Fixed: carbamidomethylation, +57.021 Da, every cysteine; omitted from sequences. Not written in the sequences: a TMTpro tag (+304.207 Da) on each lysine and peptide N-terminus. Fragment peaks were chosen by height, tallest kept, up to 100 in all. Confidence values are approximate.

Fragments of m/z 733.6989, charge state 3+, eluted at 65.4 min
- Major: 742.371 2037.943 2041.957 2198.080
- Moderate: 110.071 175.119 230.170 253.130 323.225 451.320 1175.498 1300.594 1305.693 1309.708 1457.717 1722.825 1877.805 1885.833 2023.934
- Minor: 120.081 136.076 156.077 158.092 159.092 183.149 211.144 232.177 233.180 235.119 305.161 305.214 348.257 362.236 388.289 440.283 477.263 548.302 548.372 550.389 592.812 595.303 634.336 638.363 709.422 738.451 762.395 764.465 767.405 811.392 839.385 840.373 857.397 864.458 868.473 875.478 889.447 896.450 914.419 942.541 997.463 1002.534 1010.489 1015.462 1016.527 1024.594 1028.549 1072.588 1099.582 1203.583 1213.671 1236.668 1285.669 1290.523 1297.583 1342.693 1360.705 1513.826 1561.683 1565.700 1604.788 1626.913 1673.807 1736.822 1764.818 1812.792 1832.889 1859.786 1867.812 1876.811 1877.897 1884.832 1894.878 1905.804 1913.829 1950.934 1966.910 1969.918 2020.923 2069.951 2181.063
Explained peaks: 175.119 [y(1)] | 595.303 [y(4)] | 742.371 [y(5)] | 857.397 [y(6)] | 914.419 [y(7)] | 1015.462 [y(8)] | 1175.498 [y(9)] | 1290.523 [y(10)] | 1722.825 [y(11)] | 362.236 [b(1)] | 477.263 [b(2)] | 1024.594 [b(4)] | 592.812 [b(5)^2] | 1285.669 [b(6)] | 1342.693 [b(7)] | 1457.717 [b(8)] | 1604.788 [b(9)] | 1764.818 [b(10)] | 1877.897 [b(11)] | 158.092 [y(1)-NH3] | 305.161 [y(2)-NH3] | 840.373 [y(6)-NH3] | 997.463 [y(8)-H2O] | 634.336 [b(6)-H2O^2] | 1736.822 [a(10)] | 120.081 [imm. F] | 305.214 [cleaved tag]
Proposed peptide: GDKDCTGN[Deamidated]FCLFR (99%)
Modified residues: deamidation on N8
Formula: C82[13C]14H149N21[15N]4O29S2
Calculated mass: 2198.0746 Da
Precursor mass error: +0.1 ppm
Explained intensity: 28%
Backbone bonds with an ion: 12 of 12
Stretches of unproven order: none

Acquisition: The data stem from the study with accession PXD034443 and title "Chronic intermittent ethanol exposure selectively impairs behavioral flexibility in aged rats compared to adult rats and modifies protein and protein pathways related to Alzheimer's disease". The sample under study is from Rattus norvegicus. Proteins were proteolysed with trypsin. The peptides were measured on Q Exactive HF.